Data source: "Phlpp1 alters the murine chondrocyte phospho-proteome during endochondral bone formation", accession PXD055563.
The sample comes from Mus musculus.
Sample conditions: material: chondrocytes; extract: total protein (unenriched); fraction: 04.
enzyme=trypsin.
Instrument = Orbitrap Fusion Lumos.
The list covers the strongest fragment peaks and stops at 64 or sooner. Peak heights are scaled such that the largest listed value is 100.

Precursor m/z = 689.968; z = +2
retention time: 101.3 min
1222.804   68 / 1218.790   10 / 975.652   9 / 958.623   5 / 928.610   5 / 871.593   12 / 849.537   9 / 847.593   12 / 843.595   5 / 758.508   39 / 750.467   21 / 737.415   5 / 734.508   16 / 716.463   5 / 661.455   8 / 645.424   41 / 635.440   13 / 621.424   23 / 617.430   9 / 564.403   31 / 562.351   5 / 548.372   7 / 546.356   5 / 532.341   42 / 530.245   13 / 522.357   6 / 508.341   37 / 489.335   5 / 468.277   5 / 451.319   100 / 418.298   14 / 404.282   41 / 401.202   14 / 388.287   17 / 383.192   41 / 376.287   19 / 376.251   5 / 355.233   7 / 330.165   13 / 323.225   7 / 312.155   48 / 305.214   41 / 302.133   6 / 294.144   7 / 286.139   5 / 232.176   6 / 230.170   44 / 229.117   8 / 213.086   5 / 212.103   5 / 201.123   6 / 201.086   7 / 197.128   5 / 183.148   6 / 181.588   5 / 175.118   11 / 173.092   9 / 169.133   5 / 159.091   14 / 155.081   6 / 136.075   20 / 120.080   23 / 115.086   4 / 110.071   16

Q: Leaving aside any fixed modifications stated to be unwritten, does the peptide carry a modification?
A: Yes (a TMTpro tag on the N-terminus and a TMTpro tag on K7).

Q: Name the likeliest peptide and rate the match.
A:
#1 [TMTpro]-VQLLLGK[TMTpro] [0.99]

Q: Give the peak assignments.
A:
305.21: intact tag
355.23: QLL internal
376.29: a1+
404.28: b1+
451.32: y1+
508.34: y2+
532.34: b2+
617.43: a3+
621.42: y3+
645.42: b3+
734.51: y4+
758.51: b4+
843.60: a5+
847.59: y5+
871.59: b5+
928.61: b6+
958.62: y6-NH3+
975.65: y6+

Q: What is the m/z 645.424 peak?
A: m/z 645.424 = b3+; the first 3 residues (VQL), charge 1+.

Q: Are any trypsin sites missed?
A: It has none.

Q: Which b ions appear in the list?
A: b1, b2, b3, b4, b5 and b6.